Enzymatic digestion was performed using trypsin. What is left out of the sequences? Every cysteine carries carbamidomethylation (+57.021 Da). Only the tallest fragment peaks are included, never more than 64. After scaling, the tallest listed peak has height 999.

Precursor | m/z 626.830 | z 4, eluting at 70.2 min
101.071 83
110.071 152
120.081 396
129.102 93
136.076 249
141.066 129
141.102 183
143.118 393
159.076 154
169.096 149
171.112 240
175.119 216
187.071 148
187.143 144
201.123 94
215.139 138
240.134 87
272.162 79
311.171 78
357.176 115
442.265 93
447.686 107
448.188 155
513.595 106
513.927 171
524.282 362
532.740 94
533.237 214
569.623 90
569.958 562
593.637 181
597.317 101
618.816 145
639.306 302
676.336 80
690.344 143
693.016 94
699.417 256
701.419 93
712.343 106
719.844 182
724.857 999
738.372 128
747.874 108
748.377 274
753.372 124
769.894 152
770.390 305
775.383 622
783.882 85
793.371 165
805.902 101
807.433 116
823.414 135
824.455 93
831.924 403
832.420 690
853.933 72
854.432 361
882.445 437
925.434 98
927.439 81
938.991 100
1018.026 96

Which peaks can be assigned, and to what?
[(175.119, "y1"), (524.282, "y4"), (639.306, "y5"), (738.372, "y6"), (618.816, "y10^2+"), (676.336, "y11^2+"), (724.857, "y12^2+"), (775.383, "y13^2+"), (831.924, "y14^2+"), (882.445, "y15^2+"), (938.991, "y16^2+"), (1018.026, "y18^2+"), (187.071, "b2"), (357.176, "b4"), (823.414, "y14-NH3^2+"), (824.455, "b9-H2O"), (159.076, "a2"), (272.162, "a3"), (120.081, "F immonium"), (832.420, "y14^2+ M+1")]

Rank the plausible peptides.
1) ADIGISALTITPDRENVVDFTTR (confidence 0.99)